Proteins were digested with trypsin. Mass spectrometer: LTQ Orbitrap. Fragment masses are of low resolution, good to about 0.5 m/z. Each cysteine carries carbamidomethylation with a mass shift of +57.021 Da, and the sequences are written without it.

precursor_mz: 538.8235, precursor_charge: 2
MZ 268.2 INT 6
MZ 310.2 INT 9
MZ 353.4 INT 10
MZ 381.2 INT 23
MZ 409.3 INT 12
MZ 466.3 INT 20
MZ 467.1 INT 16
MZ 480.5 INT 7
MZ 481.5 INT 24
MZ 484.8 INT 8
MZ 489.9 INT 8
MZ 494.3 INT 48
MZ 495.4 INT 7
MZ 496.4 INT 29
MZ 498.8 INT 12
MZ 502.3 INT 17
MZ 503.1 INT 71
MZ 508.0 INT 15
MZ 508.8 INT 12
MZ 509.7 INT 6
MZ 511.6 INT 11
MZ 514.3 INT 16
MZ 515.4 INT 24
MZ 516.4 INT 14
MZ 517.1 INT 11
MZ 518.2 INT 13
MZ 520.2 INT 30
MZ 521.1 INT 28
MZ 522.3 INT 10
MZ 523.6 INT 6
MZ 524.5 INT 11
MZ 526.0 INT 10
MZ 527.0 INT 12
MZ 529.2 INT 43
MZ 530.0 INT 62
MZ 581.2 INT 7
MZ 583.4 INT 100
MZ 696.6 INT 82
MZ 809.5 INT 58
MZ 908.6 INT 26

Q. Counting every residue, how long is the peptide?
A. Residue count: 10.

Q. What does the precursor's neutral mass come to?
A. The expression (m/z − 1.00728) × 2 evaluates to 1075.632 Da.

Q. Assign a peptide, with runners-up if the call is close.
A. APVLLSSLDR(+6.02)
Match confidence: 99%

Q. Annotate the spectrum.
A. 268.2 is b3+; 353.4 is a4+; 381.2 is b4+; 409.3 is y3+; 494.3 is b5+; 495.4 is b5+ isotope; 496.4 is y4+; 503.1 is y9++; 530.0 is p-H2O++; 581.2 is b6+; 583.4 is y5+; 696.6 is y6+; 809.5 is y7+; 908.6 is y8+

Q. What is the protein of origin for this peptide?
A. Prostaglandin F2 receptor negative regulator (Ptgfrn, Q9WV91), residues 742 to 751.

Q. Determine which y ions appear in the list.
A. y3, y4, y5, y6, y7, y8 and y9.

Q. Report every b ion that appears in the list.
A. b3, b4, b5 and b6.

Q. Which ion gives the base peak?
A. What appears at m/z 583.4 is y5+, namely the last 5 residues (SSLDR), charge 1+.